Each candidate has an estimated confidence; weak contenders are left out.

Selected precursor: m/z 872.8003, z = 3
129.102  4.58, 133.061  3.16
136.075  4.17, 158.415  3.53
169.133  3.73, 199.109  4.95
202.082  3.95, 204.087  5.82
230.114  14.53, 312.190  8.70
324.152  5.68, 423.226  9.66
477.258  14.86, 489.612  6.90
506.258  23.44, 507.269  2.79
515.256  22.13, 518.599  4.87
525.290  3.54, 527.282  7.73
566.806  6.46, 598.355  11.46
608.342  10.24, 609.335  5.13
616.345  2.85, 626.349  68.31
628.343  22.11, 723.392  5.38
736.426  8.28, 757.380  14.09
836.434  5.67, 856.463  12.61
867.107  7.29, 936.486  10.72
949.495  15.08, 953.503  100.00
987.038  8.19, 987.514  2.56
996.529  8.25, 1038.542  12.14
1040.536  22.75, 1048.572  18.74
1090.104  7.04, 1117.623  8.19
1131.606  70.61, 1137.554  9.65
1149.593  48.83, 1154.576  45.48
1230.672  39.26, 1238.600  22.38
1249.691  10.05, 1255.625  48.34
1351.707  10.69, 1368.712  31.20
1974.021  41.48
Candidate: TPITNVPPEVTVLTNSPVELREPN (99%)
Matched intensity: 77%
Protein match: HLA class II histocompatibility antigen, DR alpha chain (HLA-DRA, P01903)
Residues: 105-128
Measured neutral mass: 2615.379 Da
Interpreted peaks: 133.061 = y_1, 230.114 = y_2, 515.256 = y_4, 628.343 = y_5, 757.380 = y_6, 856.463 = y_7, 953.503 = y_8, 477.258 = y_8^2+, 1040.536 = y_9, 1154.576 = y_10, 1255.625 = y_11, 1368.712 = y_12, 199.109 = b_2, 312.190 = b_3, 527.282 = b_5, 626.349 = b_6, 723.392 = b_7, 949.495 = b_9, 1048.572 = b_10, 936.486 = y_8-NH3, 1137.554 = y_10-NH3, 1238.600 = y_11-NH3, 1974.021 = y_18-NH3, 987.514 = y_18-NH3^2+, 608.342 = b_6-H2O, 1131.606 = b_11-H2O, 1230.672 = b_12-H2O, 598.355 = a_6, 202.082 = internal NS, 423.226 = internal VPPE

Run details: Organism of origin: Homo sapiens. Protease digestion: not performed. The data come from Q Exactive.